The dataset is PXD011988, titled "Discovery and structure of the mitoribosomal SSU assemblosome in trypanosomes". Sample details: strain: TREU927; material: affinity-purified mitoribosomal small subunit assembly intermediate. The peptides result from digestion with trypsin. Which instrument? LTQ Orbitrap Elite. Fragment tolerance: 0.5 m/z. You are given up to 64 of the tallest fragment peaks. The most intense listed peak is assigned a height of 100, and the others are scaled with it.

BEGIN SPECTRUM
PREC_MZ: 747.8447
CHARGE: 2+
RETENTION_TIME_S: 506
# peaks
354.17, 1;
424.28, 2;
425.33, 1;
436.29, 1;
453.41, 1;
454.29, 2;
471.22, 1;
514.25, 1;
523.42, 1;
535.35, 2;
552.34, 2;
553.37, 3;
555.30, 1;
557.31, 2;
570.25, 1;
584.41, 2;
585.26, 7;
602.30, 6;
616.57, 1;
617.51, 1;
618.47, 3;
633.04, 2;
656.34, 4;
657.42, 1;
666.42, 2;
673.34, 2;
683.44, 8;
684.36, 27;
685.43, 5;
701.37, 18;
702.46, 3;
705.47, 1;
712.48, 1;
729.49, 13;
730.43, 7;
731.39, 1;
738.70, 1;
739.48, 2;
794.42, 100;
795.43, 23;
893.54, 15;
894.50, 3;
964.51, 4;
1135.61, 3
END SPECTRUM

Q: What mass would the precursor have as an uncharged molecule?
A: A neutral mass of 1493.675 Da follows from (m/z − 1.00728) × 2.

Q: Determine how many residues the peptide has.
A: Length: 15 residues.

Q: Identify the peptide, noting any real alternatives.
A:
1) VMEGNAVPSSSSSSR, probability 99%

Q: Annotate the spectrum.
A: 794.42 is y8 | 684.36 is b7-NH3 | 795.43 is y8 iso1 | 701.37 is b7 | 893.54 is y9 | 683.44 is b7-H2O | 585.26 is b6-NH3 | 602.30 is b6 | 685.43 is b7-NH3 iso1 | 964.51 is y10 | 894.50 is y9 iso1 | 1135.61 is y12 | 702.46 is b7 iso1 | 673.34 is a7 | 436.29 is y4

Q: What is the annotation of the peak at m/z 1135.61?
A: The peak at m/z 1135.61 comes from y12, that is, the last 12 residues (GNAVPSSSSSSR), charge 1+.

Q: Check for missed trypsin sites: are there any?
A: Missed sites: 0.

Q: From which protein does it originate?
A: Uncharacterized protein (Tb05.30F7.370, Q57VF6), residues 407 to 421.